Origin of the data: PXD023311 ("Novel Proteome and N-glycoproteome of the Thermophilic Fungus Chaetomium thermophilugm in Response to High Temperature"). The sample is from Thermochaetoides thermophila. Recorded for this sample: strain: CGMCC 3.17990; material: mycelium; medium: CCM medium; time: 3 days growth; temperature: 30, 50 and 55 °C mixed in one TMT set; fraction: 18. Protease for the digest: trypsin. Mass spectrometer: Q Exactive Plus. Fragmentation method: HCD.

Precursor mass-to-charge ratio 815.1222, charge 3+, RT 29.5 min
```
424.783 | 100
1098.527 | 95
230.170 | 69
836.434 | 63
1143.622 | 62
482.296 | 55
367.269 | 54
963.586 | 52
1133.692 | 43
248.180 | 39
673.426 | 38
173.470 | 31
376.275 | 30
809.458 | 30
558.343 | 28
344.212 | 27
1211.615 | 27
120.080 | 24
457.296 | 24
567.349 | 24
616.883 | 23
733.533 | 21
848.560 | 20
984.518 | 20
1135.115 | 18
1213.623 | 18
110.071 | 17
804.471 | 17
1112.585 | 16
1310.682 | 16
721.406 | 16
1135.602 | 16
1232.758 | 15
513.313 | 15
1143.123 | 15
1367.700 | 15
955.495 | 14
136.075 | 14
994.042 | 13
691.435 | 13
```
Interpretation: (tmt)-NLTYDFDIVGIN(deam)DK(tmt)K(tmt) (secure)
Mods: a TMT 6/10/11-plex tag on the N-terminus, deamidation on N12, a TMT 6/10/11-plex tag on K14 and a TMT 6/10/11-plex tag on K15
Error: -6.8 ppm
Bond coverage: 13 of 14
Source protein: Cholesterol oxidase (CTHT_0027980, G0S7F7)
Taxon: Chaetomium thermophilum
Stretches of unproven order: F6-D7
Peak labels:
```
424.783 | 100 (y3++)
1098.527 | 95 (b7)
230.170 | 69 (cleaved tag)
836.434 | 63 (b5)
1143.622 | 62 (unknown)
482.296 | 55 (y4++)
367.269 | 54 (y2++)
963.586 | 52 (y4)
1133.692 | 43 (y6)
248.180 | 39 (unknown)
673.426 | 38 (y8++)
173.470 | 31 (unknown)
376.275 | 30 (y1)
809.458 | 30 (p-NH3+++)
558.343 | 28 (b3)
344.212 | 27 (b1)
1211.615 | 27 (b8)
120.080 | 24 (immonium F)
457.296 | 24 (b2)
567.349 | 24 (y6++)
616.883 | 23 (y7++)
733.533 | 21 (y2)
848.560 | 20 (y3)
984.518 | 20 (unknown)
1135.115 | 18 (unknown)
1213.623 | 18 (unknown)
110.071 | 17 (unknown)
804.471 | 17 (y10++)
1112.585 | 16 (unknown)
1310.682 | 16 (b9)
721.406 | 16 (b4)
1135.602 | 16 (unknown)
1232.758 | 15 (y7)
513.313 | 15 (unknown)
1143.123 | 15 (unknown)
1367.700 | 15 (b10)
955.495 | 14 (unknown)
136.075 | 14 (immonium Y)
994.042 | 13 (y13++)
691.435 | 13 (unknown)
```